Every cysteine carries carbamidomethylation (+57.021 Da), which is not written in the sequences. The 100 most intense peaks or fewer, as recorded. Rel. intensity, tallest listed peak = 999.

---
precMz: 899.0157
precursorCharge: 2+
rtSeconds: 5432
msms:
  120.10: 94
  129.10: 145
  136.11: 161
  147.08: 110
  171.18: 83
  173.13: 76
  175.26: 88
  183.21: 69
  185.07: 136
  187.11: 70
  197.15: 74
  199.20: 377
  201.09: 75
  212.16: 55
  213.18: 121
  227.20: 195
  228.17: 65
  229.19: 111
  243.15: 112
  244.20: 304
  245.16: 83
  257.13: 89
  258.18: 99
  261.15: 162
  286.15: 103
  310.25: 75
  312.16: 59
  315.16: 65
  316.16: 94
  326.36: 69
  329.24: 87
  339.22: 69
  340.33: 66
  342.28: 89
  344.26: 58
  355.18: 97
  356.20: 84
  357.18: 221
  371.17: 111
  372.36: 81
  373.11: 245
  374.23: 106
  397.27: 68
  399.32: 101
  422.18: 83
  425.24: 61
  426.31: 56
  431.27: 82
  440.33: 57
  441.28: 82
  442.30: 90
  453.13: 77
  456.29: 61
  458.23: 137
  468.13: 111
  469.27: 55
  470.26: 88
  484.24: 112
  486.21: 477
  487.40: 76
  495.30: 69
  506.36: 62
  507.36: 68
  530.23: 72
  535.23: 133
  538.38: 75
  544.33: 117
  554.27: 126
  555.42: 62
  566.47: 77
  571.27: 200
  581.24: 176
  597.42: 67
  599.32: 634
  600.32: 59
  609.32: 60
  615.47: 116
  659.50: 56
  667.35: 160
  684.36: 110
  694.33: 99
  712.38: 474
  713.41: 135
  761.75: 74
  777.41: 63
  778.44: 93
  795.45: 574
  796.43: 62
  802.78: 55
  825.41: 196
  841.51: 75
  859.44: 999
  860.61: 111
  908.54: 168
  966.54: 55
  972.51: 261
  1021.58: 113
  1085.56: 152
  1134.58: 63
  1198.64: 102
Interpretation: IIDGAELLIPM[Oxidation]AGLINK
Confidence: 99%
Modified residues: oxidation on M11
Calculated monoisotopic mass: 1796.0118 Da
Error: +2.8 ppm
Bonds covered: 13 of 16
Order not shown by the fragments: P10-M11, G13-L14
Peak annotations: y1 147.08 | y2 261.15 | y3 374.23 | y5 544.33 | y6 615.47 | y8 859.44 | y9 972.51 | y10 1085.56 | y11 1198.64 | b2 227.20 | b3 342.28 | b4 399.32 | b5 470.26 | b6 599.32 | b7 712.38 | b8 825.41 | y1-H2O 129.10 | y2-H2O 243.15 | y3-NH3 357.18 | y6-H2O 597.42 | y8-H2O 841.51 | b6-H2O 581.24 | b7-H2O 694.33 | a2 199.20 | a4 371.17 | a5 442.30 | a6 571.27 | a7 684.36 | b6 isotope 600.32 | b7 isotope 713.41 | y8 isotope 860.61

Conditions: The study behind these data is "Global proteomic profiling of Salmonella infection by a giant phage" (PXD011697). Taxonomy: Salmonella phage SPN3US. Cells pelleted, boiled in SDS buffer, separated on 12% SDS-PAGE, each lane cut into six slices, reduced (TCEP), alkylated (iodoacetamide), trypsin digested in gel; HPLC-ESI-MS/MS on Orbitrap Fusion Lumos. Experimental condition: material: cells; medium: M9CA medium with glucose. The protein sample was treated with trypsin for digestion. Data acquired on Orbitrap Fusion Lumos. Fragment tolerance: 0.5 m/z.